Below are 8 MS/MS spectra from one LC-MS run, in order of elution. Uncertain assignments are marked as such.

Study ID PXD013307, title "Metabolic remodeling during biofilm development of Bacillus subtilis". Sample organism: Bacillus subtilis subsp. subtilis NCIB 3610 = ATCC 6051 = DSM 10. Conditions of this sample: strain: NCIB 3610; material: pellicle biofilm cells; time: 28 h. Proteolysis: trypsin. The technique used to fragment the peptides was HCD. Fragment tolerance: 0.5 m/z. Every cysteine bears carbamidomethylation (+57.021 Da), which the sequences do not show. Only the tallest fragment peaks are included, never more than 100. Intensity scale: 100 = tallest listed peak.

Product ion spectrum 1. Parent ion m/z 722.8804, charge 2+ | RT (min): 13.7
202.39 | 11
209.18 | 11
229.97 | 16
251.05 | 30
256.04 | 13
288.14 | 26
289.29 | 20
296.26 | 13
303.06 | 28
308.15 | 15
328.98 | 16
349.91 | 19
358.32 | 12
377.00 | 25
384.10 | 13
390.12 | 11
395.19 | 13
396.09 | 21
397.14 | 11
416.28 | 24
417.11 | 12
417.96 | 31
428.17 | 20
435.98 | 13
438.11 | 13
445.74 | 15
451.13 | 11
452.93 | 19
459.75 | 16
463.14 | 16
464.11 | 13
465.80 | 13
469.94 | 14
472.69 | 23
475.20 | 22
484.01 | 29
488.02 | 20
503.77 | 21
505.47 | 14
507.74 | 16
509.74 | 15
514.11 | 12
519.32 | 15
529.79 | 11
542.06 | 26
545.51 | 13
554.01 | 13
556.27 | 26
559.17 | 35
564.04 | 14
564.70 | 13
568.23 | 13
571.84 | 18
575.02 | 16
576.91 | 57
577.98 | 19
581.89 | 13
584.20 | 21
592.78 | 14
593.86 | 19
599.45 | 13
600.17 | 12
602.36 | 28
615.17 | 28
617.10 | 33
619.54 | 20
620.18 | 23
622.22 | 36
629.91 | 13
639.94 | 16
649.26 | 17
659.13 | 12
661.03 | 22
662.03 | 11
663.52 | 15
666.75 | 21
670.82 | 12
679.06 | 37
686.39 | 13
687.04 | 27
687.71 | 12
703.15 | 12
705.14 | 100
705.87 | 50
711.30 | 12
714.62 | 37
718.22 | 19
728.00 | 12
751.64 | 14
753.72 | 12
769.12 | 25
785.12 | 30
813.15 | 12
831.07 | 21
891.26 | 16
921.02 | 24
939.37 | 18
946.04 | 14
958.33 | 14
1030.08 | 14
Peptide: no peptide assigned

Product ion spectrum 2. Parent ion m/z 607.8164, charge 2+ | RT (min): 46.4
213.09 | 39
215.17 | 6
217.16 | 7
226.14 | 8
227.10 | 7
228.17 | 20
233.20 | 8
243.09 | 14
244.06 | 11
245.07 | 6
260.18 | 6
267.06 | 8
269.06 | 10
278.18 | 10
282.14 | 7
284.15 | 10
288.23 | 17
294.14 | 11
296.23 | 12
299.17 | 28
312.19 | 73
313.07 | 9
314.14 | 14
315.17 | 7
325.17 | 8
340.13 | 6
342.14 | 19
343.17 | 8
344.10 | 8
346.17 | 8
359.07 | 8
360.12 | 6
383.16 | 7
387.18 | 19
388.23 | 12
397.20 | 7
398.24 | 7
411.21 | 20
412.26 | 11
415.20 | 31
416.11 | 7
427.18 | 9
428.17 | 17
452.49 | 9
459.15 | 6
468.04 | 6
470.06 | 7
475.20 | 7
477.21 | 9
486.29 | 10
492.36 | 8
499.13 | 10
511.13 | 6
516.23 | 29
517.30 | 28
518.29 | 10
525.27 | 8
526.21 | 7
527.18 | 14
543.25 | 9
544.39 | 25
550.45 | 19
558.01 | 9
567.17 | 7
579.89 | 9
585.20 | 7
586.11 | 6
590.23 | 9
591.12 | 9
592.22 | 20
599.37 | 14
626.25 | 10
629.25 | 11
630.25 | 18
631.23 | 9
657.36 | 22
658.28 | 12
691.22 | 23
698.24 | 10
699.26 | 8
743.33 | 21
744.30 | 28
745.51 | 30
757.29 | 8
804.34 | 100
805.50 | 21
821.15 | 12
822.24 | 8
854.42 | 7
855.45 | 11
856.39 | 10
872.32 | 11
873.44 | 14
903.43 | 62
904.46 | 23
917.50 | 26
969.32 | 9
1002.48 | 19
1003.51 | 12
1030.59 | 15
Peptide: none found

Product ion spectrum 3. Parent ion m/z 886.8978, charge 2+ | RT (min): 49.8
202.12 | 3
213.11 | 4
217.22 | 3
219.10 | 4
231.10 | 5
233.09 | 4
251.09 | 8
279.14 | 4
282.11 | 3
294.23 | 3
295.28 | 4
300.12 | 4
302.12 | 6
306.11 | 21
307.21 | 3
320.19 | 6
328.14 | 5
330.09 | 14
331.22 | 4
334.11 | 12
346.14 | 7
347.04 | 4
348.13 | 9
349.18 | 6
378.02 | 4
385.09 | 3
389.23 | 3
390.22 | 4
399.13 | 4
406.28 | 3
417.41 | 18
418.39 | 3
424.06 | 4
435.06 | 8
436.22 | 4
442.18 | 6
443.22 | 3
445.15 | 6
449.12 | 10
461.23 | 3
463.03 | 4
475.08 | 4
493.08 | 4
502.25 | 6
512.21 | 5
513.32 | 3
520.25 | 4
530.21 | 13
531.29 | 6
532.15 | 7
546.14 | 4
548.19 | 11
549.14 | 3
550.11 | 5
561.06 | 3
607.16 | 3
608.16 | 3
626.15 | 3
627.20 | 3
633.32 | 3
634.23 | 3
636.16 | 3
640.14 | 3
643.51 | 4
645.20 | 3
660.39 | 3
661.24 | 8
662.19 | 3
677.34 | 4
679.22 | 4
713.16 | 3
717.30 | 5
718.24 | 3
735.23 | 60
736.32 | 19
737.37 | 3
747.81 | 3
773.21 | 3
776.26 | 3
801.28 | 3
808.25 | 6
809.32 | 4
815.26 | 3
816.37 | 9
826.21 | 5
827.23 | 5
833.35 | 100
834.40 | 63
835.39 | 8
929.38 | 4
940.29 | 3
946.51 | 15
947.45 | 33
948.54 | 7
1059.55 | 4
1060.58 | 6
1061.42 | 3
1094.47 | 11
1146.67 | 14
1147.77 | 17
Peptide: FWDTEFPDPGGTEFK
Est. probability: 0.85
Calculated monoisotopic mass: 1771.7730 Da; Mass error: +4.6 ppm; Residues whose order the peaks leave open: F1-W2, P7-D8, P9-E13, F14-K15
Ions assigned:
ion	m/z
y2	294.23
y7	735.23
y9	947.45
y10	1094.47
y10 2+	548.19
b2	334.11
b3	449.12
b4	550.11
b5	679.22
b6	826.21
y7-H2O	717.30
y8-NH3	833.35
y9-H2O	929.38
b4-H2O	532.15
b5-H2O	661.24
b6-H2O	808.25
a2	306.11
b5-H2O M+1	662.19
y7 M+1	736.32
b6-H2O M+1	809.32
y8-NH3 M+1	834.40
y9 M+1	948.54

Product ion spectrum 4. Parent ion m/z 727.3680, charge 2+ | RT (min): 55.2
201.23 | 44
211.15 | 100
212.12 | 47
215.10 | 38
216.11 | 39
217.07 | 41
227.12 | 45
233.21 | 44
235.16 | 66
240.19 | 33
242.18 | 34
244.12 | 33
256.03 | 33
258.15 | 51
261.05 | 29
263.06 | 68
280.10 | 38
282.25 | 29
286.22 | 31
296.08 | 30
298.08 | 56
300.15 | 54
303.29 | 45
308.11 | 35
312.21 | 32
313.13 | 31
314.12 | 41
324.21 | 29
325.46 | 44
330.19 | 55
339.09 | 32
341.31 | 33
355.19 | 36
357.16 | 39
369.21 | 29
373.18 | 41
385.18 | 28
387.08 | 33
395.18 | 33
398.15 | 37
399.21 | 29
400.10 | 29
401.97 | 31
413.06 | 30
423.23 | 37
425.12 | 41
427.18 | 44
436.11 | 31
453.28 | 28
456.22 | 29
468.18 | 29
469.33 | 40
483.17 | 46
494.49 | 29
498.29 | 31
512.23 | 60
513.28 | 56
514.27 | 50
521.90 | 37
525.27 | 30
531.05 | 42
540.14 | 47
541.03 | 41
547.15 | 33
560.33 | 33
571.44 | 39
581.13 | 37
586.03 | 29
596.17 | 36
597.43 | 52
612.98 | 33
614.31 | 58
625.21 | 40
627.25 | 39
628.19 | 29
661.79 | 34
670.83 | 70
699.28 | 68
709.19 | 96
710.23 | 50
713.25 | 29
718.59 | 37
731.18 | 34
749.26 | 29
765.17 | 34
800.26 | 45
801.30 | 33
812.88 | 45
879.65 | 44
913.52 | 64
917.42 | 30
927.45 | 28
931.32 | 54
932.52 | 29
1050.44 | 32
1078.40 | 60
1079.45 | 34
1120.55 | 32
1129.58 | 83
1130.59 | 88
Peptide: unassigned

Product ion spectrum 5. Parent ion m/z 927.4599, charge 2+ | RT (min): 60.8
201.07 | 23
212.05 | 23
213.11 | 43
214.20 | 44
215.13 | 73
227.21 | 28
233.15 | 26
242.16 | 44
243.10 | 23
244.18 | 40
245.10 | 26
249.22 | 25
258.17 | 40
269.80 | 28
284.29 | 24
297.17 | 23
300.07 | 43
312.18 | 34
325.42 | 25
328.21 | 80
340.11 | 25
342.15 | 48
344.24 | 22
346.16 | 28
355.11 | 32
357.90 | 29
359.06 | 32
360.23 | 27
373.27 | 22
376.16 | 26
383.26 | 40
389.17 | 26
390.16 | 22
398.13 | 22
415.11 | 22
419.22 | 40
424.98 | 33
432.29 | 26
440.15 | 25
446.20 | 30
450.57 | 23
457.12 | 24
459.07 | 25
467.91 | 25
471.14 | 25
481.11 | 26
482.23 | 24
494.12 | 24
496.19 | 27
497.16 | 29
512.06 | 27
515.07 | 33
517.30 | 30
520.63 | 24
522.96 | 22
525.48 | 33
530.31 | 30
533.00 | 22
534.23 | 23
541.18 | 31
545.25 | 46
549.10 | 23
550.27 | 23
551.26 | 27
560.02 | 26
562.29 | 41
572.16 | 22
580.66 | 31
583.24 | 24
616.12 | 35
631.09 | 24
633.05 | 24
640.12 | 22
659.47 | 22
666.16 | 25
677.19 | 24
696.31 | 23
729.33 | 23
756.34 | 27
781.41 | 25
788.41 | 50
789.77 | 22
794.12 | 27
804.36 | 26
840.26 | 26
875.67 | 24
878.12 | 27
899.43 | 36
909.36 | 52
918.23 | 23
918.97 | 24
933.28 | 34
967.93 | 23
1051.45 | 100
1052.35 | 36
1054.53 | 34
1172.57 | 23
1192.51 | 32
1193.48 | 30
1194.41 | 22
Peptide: unidentified

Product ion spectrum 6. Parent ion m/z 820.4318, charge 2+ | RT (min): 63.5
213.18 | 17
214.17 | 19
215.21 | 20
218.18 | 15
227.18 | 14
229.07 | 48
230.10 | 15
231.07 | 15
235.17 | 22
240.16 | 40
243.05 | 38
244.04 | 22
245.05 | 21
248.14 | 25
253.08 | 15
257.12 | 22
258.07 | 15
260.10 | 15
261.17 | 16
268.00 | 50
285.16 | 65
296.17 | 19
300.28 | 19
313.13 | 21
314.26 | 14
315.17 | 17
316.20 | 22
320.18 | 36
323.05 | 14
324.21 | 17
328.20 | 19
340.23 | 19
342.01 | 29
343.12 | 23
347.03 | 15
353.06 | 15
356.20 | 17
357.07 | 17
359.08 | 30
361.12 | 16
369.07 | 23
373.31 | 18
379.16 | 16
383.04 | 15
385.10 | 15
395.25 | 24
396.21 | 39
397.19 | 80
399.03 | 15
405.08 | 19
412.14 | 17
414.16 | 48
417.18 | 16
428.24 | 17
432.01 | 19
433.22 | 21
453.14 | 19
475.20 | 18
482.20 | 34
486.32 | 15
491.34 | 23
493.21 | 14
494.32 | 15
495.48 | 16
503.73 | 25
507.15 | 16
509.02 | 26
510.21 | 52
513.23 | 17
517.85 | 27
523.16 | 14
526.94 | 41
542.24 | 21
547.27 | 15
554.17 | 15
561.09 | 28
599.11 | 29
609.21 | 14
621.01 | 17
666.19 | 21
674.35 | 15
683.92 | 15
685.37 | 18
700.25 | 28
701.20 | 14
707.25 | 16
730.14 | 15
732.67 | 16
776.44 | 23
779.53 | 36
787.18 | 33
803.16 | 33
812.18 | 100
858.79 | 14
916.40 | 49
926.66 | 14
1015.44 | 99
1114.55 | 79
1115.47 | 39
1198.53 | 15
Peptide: none found

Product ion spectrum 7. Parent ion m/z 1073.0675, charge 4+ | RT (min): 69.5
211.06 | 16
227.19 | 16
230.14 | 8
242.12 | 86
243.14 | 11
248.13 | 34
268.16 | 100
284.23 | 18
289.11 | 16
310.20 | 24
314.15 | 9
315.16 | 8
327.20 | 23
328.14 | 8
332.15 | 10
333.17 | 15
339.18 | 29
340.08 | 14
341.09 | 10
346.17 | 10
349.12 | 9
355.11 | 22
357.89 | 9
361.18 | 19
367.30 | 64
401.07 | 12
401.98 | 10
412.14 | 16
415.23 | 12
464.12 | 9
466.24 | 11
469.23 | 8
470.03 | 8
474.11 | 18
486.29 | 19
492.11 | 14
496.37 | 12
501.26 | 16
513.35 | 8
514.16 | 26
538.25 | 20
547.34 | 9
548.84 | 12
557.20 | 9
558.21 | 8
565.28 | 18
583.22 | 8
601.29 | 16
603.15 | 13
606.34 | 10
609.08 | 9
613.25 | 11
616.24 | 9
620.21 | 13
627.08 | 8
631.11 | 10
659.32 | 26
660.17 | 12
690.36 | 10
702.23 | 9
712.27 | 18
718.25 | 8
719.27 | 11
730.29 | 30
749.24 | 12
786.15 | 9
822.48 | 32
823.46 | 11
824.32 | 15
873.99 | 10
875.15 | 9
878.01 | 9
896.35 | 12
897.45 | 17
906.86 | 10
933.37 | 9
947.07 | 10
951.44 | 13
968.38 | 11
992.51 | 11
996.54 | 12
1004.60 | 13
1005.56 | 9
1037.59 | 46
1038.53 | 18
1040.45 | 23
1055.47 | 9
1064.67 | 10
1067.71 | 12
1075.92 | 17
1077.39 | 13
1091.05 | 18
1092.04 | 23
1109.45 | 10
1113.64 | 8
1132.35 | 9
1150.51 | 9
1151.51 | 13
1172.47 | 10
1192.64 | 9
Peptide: GLAIPIVLDQNYEIVTTCHVQGIPSFCLLSQYGQIITK
Est. probability: 0.90
Calculated monoisotopic mass: 4288.2276 Da; Mass error: +3.1 ppm; Residues whose order the peaks leave open: G1-A3, P5-I6, V7-L28, S30-Q31, G33-I35, T37-K38
Ions assigned:
ion	m/z
y2	248.13
y3	361.18
y6	659.32
y7	822.48
y9	1037.59
y10	1150.51
b3	242.12
b4	355.11
b6	565.28
y2-H2O	230.14
b6-H2O	547.34
y6 M+1	660.17
y7 M+1	823.46
y9 M+1	1038.53

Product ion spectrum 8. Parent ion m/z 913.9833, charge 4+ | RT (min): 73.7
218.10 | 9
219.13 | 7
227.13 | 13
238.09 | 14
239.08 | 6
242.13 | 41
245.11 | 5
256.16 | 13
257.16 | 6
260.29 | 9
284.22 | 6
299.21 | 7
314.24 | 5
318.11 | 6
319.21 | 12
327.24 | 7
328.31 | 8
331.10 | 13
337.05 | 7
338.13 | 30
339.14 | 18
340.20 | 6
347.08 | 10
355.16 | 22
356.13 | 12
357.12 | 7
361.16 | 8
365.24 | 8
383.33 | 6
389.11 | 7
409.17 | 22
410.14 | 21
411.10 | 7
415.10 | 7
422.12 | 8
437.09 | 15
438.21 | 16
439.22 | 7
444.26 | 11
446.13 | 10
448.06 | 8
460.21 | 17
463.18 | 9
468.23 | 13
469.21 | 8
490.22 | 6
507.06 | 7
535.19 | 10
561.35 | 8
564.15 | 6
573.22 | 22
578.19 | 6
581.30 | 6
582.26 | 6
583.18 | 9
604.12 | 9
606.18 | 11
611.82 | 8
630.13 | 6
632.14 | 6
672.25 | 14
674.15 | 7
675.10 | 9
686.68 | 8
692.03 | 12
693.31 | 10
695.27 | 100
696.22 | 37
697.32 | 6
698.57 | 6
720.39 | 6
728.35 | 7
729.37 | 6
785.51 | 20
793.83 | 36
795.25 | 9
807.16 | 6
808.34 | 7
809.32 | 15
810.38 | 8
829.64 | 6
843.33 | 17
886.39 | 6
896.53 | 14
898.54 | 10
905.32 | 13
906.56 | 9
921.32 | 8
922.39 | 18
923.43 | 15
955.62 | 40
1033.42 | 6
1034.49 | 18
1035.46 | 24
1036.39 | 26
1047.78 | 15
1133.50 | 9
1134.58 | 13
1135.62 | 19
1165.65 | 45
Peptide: no peptide assigned